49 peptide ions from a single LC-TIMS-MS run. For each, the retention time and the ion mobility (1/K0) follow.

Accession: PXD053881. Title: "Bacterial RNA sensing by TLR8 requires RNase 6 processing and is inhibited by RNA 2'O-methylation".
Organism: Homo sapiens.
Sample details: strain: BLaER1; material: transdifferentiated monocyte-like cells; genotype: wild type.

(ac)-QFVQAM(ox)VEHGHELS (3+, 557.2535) RT 72.1 min; 1/K0 = 0.809
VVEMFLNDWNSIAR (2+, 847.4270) RT 84.0 min; 1/K0 = 1.080
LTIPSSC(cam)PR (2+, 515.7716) RT 27.3 min; 1/K0 = 0.829
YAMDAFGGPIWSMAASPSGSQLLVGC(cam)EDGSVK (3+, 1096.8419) RT 89.4 min; 1/K0 = 1.078
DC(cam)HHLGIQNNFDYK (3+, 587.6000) RT 33.5 min; 1/K0 = 0.800
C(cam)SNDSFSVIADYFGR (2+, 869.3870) RT 83.9 min; 1/K0 = 1.052
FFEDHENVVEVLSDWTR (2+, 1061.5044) RT 85.9 min; 1/K0 = 1.203
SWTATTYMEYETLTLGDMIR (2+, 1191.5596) RT 90.7 min; 1/K0 = 1.253
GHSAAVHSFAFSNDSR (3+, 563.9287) RT 17.8 min; 1/K0 = 0.828
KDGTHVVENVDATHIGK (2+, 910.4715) RT 15.8 min; 1/K0 = 1.068
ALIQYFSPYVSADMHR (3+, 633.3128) RT 73.9 min; 1/K0 = 0.909
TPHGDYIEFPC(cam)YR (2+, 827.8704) RT 50.8 min; 1/K0 = 1.012
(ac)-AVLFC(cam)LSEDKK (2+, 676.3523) RT 69.7 min; 1/K0 = 0.974
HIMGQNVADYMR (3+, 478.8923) RT 38.5 min; 1/K0 = 0.790
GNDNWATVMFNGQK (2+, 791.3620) RT 66.3 min; 1/K0 = 1.008
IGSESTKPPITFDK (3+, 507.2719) RT 33.9 min; 1/K0 = 0.744
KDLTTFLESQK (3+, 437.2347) RT 45.0 min; 1/K0 = 0.718
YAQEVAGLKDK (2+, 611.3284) RT 13.1 min; 1/K0 = 0.938
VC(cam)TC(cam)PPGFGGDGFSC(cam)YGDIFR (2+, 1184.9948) RT 81.9 min; 1/K0 = 1.225
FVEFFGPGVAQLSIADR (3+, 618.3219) RT 85.5 min; 1/K0 = 0.813
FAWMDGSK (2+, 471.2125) RT 42.5 min; 1/K0 = 0.798
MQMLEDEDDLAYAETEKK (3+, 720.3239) RT 53.5 min; 1/K0 = 0.951
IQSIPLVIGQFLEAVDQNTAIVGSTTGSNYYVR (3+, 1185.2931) RT 95.3 min; 1/K0 = 1.140
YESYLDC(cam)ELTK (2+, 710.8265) RT 47.2 min; 1/K0 = 0.976
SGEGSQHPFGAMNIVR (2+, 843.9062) RT 41.0 min; 1/K0 = 1.050
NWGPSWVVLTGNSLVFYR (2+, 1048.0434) RT 90.5 min; 1/K0 = 1.200
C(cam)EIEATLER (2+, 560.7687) RT 29.9 min; 1/K0 = 0.872
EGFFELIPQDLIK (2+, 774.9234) RT 90.1 min; 1/K0 = 1.027
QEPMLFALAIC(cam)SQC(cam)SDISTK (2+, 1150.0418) RT 85.3 min; 1/K0 = 1.262
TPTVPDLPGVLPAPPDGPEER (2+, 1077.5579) RT 77.0 min; 1/K0 = 1.189
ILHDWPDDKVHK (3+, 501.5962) RT 17.1 min; 1/K0 = 0.771
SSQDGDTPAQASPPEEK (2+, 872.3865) RT 11.8 min; 1/K0 = 1.041
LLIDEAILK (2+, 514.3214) RT 70.1 min; 1/K0 = 0.854
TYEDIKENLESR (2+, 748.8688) RT 30.2 min; 1/K0 = 1.019
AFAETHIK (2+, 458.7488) RT 9.3 min; 1/K0 = 0.823
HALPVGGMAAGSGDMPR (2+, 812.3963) RT 35.6 min; 1/K0 = 1.026
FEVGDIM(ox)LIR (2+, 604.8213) RT 73.5 min; 1/K0 = 0.891
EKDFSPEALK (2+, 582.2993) RT 22.2 min; 1/K0 = 0.884
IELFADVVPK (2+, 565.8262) RT 72.4 min; 1/K0 = 0.882
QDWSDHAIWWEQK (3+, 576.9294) RT 64.4 min; 1/K0 = 0.770
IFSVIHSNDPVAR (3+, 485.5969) RT 38.9 min; 1/K0 = 0.808
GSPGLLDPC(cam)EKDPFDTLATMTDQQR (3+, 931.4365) RT 81.3 min; 1/K0 = 1.000
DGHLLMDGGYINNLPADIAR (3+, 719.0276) RT 77.0 min; 1/K0 = 0.868
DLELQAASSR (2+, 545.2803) RT 27.5 min; 1/K0 = 0.859
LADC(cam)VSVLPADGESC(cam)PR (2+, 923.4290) RT 49.6 min; 1/K0 = 1.090
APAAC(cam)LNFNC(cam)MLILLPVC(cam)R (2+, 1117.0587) RT 91.7 min; 1/K0 = 1.256
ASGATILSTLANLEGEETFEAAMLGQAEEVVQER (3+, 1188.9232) RT 95.2 min; 1/K0 = 1.147
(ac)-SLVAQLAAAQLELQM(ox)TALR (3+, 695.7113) RT 95.1 min; 1/K0 = 0.940
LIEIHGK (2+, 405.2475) RT 10.4 min; 1/K0 = 0.772